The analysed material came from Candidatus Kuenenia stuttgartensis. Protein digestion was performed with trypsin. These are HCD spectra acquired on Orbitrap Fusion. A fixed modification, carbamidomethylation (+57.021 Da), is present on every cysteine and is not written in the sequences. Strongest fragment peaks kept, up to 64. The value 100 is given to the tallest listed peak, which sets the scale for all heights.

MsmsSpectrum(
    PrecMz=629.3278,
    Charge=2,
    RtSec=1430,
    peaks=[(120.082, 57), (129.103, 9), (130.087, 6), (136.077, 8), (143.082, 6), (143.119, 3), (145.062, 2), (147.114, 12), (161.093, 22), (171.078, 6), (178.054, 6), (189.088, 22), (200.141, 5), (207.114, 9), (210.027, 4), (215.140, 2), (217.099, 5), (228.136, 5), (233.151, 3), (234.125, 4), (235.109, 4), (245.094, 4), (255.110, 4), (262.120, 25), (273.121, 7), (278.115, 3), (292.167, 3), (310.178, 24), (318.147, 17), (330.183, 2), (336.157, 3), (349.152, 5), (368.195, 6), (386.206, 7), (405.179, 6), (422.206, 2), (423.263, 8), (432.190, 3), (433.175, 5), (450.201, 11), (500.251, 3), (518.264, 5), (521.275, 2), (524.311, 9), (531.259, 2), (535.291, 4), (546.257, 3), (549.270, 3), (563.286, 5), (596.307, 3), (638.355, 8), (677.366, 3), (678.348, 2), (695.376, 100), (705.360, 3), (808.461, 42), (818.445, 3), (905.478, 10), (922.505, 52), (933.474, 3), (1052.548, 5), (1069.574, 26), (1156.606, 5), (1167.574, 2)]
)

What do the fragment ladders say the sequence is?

Precursor record: m/z 629.3278 | charge 2+ | neutral mass 1256.641 Da.

y ions in order from the C-terminus, measured from water plus a proton (19.018):
y1 147.114: +128.096 = K
y2 310.178: +163.064 = Y
y3 423.263: +113.085 = L/I
y4 524.311: +101.048 = T
y5 638.355: +114.044 = N
y6 695.376: +57.021 = G
y7 808.461: +113.085 = L/I
y8 922.505: +114.044 = N
y9 1069.574: +147.069 = F
y10 1156.606: +87.032 = S
Subtract the last y ion from the whole peptide (MH+): 101.04 = T

b ions, from the N-terminus, starting at a proton (1.007):
b2 189.088: +188.081 = a gap consistent with G + M, or S + T
b3 336.157: +147.069 = F
b4 450.201: +114.044 = N
b5 563.286: +113.085 = L/I

Calculated mass 1256.640 Da; matched peptide TSFNIGNTLYK. The ladders do not distinguish L from I.

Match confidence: firm
Explained peaks:
  147.114 y1
  310.178 y2
  423.263 y3
  524.311 y4
  638.355 y5
  695.376 y6
  808.461 y7
  922.505 y8
  1069.574 y9
  535.291 y9++
  1156.606 y10
  189.088 b2
  336.157 b3
  450.201 b4
  563.286 b5
  129.103 y1-H2O
  130.087 y1-NH3
  292.167 y2-H2O
  677.366 y6-H2O
  678.348 y6-NH3
  905.478 y8-NH3
  1052.548 y9-NH3
  171.078 b2-H2O
  318.147 b3-H2O
  432.190 b4-H2O
  433.175 b4-NH3
  546.257 b5-NH3
  161.093 a2
  422.206 a4
  200.141 internal NI-CO
  207.114 internal SF-CO
  215.140 internal TL
  217.099 internal SF-H2O
  228.136 internal NI
  234.125 internal FN-CO
  235.109 internal SF
  255.110 internal GNT-H2O
  262.120 internal FN
  273.121 internal GNT
  349.152 internal SFN
  386.206 internal IGNT
  120.082 immonium F
  136.077 immonium Y